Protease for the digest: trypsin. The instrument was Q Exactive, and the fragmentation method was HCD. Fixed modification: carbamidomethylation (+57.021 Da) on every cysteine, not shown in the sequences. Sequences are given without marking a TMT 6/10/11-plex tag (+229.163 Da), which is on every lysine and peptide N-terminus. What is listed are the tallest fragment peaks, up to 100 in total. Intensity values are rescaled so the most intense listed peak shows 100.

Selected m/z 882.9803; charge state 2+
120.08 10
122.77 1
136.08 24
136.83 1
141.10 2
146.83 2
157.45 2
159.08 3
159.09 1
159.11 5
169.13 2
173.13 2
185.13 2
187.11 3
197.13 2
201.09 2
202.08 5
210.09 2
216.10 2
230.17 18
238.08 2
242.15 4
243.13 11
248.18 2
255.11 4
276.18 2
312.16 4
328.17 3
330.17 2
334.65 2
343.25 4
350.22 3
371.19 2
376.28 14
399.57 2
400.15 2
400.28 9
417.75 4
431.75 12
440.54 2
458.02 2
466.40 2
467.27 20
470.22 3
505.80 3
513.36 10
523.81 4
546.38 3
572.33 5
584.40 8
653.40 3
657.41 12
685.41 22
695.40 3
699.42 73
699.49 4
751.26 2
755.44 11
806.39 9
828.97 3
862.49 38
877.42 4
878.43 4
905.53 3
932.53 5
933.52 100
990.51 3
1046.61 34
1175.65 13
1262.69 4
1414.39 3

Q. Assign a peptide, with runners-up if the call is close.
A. IGLADYALESGGASVI
Reliability: 0.99

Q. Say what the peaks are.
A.
imm(Y)	136.08
int. AS	159.08
int. SV-CO	159.11
int. LA	185.13
int. SV	187.11
int. SGG	202.08
int. GAS	216.10
cleaved tag	230.17
int. GLA	242.15
int. LE	243.13
int. LES-H2O	312.16
int. LES	330.17
b1	343.25
b2	400.28
b3	513.36
b4	584.40
b5	699.42
b6	862.49
a7	905.53
b7	933.52
b8	1046.61
b9	1175.65
b10	1262.69